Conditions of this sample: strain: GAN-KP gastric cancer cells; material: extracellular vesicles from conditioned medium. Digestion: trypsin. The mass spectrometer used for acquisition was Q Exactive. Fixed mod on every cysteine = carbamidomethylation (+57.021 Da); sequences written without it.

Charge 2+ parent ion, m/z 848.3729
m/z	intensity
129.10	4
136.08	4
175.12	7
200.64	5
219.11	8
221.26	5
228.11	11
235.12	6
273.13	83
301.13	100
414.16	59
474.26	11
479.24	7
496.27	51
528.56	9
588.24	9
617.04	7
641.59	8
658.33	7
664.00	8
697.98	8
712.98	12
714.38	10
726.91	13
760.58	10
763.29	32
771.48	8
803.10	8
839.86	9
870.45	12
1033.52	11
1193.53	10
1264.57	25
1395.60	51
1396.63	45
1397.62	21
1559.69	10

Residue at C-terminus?
Arginine, symbol R.

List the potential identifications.
1. HYMACYSTSVPHSR, probability 0.99

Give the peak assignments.
136.08: immonium Y, 175.12: y1, 235.12: internal PH, 273.13: a2, 301.13: b2, 414.16: b3-H2O, 479.24: y4-NH3, 496.27: y4, 839.86: parent-NH3++, 870.45: y8, 1033.52: y9, 1193.53: y10, 1264.57: y11, 1395.60: y12